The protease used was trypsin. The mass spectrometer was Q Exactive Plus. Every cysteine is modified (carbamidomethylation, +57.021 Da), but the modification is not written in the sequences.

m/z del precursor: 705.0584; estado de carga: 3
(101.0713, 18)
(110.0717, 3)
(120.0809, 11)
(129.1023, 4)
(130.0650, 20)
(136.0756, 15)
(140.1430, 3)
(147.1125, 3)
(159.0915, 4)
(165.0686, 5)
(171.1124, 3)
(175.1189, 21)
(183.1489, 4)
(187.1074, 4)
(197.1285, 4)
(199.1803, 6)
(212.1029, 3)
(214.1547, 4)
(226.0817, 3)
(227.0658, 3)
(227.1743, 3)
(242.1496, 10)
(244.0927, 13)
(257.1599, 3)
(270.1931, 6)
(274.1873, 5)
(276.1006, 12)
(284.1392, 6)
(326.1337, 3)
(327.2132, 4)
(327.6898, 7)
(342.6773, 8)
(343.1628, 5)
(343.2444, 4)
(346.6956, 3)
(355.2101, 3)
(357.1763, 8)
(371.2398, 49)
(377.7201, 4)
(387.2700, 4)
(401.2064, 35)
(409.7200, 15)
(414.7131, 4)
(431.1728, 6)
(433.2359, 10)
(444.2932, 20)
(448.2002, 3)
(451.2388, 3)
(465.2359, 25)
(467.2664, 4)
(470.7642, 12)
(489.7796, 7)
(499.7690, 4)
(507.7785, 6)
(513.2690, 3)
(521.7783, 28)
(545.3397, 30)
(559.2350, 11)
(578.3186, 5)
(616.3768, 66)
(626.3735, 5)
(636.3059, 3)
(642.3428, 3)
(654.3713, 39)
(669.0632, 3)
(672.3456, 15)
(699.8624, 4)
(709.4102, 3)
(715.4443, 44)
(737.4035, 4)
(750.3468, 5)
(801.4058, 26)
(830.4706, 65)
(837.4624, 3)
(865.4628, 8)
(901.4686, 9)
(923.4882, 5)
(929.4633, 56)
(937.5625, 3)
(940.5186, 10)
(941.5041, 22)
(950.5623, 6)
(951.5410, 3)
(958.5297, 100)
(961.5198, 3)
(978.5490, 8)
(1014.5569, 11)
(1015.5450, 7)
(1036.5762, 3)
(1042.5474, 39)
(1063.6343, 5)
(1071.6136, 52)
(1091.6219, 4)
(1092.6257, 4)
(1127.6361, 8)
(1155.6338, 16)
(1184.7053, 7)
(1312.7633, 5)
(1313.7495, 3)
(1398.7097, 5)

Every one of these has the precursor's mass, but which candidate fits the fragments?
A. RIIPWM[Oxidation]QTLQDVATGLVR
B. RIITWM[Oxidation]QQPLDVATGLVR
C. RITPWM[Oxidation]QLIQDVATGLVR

Pick C, RITPWM[Oxidation]QLIQDVATGLVR.

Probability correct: 99%
Ions assigned:
ion	m/z
immonium Q	101.0713
immonium W	159.0915
internal VA	171.1124
y1	175.1189
internal LI-CO	199.1803
internal QL-CO	214.1547
internal LI	227.1743
internal QL	242.1496
internal QD	244.0927
y2-NH3	257.1599
b2	270.1931
y2	274.1873
internal M[Oxidation]Q	276.1006
internal PW	284.1392
b5++	327.6898
internal QDV	343.1628
a3	343.2444
internal IQD	357.1763
b3	371.2398
y3	387.2700
b6++	401.2064
internal PWM[Oxidation]	431.1728
y4	444.2932
b7++	465.2359
y9-H2O++	470.7642
b8-NH3++	513.2690
b8++	521.7783
y5	545.3397
internal PWM[Oxidation]Q	559.2350
b9++	578.3186
y6	616.3768
a5	626.3735
b10++	642.3428
b5	654.3713
b11++	699.8624
y7	715.4443
b6-CH4SO	737.4035
b6	801.4058
y8	830.4706
b7-CH4SO	865.4628
a7	901.4686
b7	929.4633
y9-H2O	940.5186
y9-NH3	941.5041
y9	958.5297
b17-NH3++	961.5198
b8-CH4SO	978.5490
a8	1014.5569
b8	1042.5474
y10	1071.6136
a9	1127.6361
b9	1155.6338
y11	1184.7053
y12	1312.7633
b11	1398.7097